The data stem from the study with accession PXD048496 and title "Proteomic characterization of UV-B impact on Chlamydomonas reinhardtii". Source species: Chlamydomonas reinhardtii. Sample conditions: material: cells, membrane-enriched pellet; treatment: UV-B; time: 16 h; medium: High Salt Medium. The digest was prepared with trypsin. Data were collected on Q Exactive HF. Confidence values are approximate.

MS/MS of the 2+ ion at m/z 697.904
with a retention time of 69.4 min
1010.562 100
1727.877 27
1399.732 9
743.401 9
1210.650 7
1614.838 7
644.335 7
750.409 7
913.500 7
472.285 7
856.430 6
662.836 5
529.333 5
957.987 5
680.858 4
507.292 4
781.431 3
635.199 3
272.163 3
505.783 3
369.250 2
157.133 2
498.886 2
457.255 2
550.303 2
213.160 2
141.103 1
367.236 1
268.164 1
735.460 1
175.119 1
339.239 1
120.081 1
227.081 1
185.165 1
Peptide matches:
#1 ALSIPGIVGDSPLR - 0.99
Chemical formula: C62H107N17O19 | Monoisotopic mass: 1393.7929 Da | Intensity explained: 58% | Species: Chlamydomonas reinhardtii | Measured neutral mass: 1393.793 Da | Specificity: one end was not made by the enzyme | Order not fixed by the main ion series: A1-S3, G6-I7, G9-D10, P12-L13
Peaks accounted for:
175.119 → y1
472.285 → y4
644.335 → y6
743.401 → y7
913.500 → y9
457.255 → y9²⁺
505.783 → y10²⁺
272.163 → b3
1010.562 → b11
367.236 → b4-H2O
157.133 → a2
185.165 → internal IV-CO
213.160 → internal IV
268.164 → internal IPG